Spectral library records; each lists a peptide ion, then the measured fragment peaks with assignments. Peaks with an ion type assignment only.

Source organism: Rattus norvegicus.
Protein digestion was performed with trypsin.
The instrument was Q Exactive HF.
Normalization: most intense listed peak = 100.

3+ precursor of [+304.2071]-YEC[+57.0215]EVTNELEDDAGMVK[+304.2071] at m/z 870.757
1442.680=7 "b9"
1425.655=5 "b9-17"
1329.595=100 "b8"
1312.579=14 "b8-17"
1200.552=16 "b7"
1183.537=5 "b7-17"
1182.539=4 "b7-18"
1168.583=8 "y8"
1086.510=54 "b6"
1068.499=26 "b6-18"
1039.542=12 "y7"
985.462=95 "b5"
967.452=6 "b5-18"
957.469=11 "a5"
924.514=9 "y6"
886.394=91 "b4"
858.399=8 "a4"
809.488=17 "y5"
757.351=21 "b3"
738.451=62 "y4"
681.429=21 "y3"
597.320=22 "b2"
550.389=73 "y2"
473.188=5 "internal LEDD"
468.278=12 "b1"
451.320=89 "y1"
345.140=15 "internal TNE"
305.215=6 "tag ion"
244.093=13 "internal NE"
243.134=6 "internal EL"
226.082=5 "internal NE-18"
216.098=11 "internal TN"
Match confidence: 99%

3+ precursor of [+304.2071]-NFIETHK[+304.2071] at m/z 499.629
808.452=9 "b4"
689.429=5 "y3"
679.409=8 "b3"
588.379=33 "y2"
566.326=36 "b2"
538.331=29 "a2"
451.320=82 "y1"
419.258=54 "b1"
305.215=28 "tag ion"
294.693=13 "y2^2"
239.114=5 "internal TH"
120.081=30 "F immonium"
110.071=100 "H immonium"
Match confidence: 99%

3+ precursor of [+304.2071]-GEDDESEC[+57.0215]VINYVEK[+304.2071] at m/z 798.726
1715.736=25 "b12"
1439.741=49 "y9-18"
1325.550=35 "b9"
1226.482=44 "b8"
1066.450=59 "b7"
1048.441=31 "b7-18"
956.542=47 "y5"
937.407=40 "b6"
919.397=30 "b6-18"
850.375=70 "b5"
842.495=28 "y4"
721.333=27 "b4"
679.432=62 "y3"
580.363=90 "y2"
451.320=100 "y1"
305.215=26 "tag ion"
Match confidence: 99%

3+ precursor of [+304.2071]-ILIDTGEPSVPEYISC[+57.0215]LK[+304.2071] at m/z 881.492
1329.760=13 "b10"
1313.710=59 "y8"
1230.696=20 "b9"
1212.680=13 "b9-18"
1087.617=10 "y6"
1046.606=100 "b7"
1018.613=13 "a7"
924.551=16 "y5"
917.563=14 "b6"
899.552=12 "b6-18"
860.542=15 "b5"
811.467=56 "y4"
759.494=30 "b4"
724.435=22 "y3"
644.467=26 "b3"
564.404=19 "y2"
531.383=22 "b2"
451.320=51 "y1"
418.298=21 "b1"
390.166=28 "internal PEY"
305.215=13 "tag ion"
227.103=26 "internal EP"
Match confidence: 99%

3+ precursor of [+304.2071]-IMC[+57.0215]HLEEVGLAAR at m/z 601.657
1802.958=9 "p"
1385.668=10 "y12"
1373.684=6 "b9"
1254.627=11 "y11"
1217.598=14 "b7"
1094.596=20 "y10"
1088.556=17 "b6"
959.512=9 "b5"
957.536=52 "y9"
931.518=5 "a5"
846.428=38 "b4"
844.452=81 "y8"
826.440=11 "y8-18"
818.434=34 "a4"
715.410=35 "y7"
709.370=76 "b3"
681.375=17 "a3"
586.367=23 "y6"
549.339=32 "b2"
487.299=22 "y5"
418.299=20 "b1"
175.119=16 "y1"
158.092=5 "y1-17"
110.071=100 "H immonium"
Match confidence: 99%

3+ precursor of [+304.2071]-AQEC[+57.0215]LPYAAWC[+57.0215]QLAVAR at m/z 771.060
1405.705=91 "y12"
1308.654=37 "b9"
1145.589=52 "y10"
1074.552=64 "y9"
1003.515=67 "b6"
906.467=100 "b5"
878.473=22 "a5"
817.435=59 "y7"
793.384=100 "b4"
765.387=15 "p-17^3"
657.405=20 "y6"
633.353=53 "b3"
504.310=36 "b2"
416.261=14 "y4"
376.252=29 "b1"
332.161=27 "internal PYA"
261.124=24 "internal PY"
246.156=13 "y2"
233.129=33 "internal PY-28"
175.119=15 "y1"
159.092=33 "W immonium"
Match confidence: 99%